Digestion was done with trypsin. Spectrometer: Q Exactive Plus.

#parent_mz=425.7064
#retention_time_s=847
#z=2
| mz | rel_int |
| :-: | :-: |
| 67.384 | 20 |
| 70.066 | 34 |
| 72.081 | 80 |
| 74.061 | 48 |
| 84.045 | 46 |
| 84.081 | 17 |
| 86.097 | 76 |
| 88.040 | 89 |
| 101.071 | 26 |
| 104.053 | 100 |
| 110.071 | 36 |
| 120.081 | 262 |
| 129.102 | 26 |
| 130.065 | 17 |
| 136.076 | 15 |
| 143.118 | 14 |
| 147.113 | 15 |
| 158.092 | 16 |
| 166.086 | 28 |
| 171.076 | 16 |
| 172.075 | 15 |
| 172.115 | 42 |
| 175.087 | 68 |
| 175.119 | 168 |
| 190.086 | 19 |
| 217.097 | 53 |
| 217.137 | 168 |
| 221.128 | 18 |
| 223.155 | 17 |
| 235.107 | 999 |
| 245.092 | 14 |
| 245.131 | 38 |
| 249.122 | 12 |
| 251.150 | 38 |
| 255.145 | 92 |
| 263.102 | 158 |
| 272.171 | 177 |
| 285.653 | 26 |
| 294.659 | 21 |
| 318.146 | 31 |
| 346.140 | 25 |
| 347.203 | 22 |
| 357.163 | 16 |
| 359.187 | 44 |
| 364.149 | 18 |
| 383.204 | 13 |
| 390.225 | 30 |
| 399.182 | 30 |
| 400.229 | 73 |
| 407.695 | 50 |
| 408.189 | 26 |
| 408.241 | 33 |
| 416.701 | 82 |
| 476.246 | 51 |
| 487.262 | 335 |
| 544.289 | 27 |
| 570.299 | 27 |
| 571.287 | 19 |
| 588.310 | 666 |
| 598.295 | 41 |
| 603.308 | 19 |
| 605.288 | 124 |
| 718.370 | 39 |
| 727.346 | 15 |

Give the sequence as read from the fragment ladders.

With m/z 425.7064 and charge 2+, the precursor has a neutral mass of 849.398 Da.

y ions, from the C-terminus, starting at water plus a proton (19.018):
y1 175.119: +156.101 = R
y2 272.171: +97.052 = P
y3 400.229: +128.058 = Q
y4 487.262: +87.033 = S
y5 588.310: +101.048 = T
Last y -> MH+ (whole peptide): 262.10 = a gap that fits D + F, or M + M (order open)

The b ladder begins at 1.007 (a proton) and is read from the N-terminus:
b2 263.102: +262.095 = a gap that fits D + F, or M + M (order open)
b3 364.149: +101.047 = T

That gives <gap 262.095>TSQPR; these steps do not settle the rest.

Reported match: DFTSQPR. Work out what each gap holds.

262.095 Da is DF, whose residues add up to 262.095.
Total: 849.398 Da calculated, 849.398 Da from the precursor.

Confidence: 99%
Annotation: 70.066 imm P, 74.061 imm T, 84.045 imm Q-NH3, 88.040 a1, 101.071 imm Q, 120.081 imm F, 158.092 y1-NH3, 175.119 y1, 221.128 internal FT-CO, 235.107 a2, 245.092 b2-H2O, 249.122 internal FT, 255.145 y2-NH3, 263.102 b2, 272.171 y2, 285.653 y5-H2O++, 294.659 y5++, 346.140 b3-H2O, 359.187 y6-H2O++, 364.149 b3, 383.204 y3-NH3, 400.229 y3, 416.701 precursor-H2O++, 487.262 y4, 570.299 y5-H2O, 571.287 y5-NH3, 588.310 y5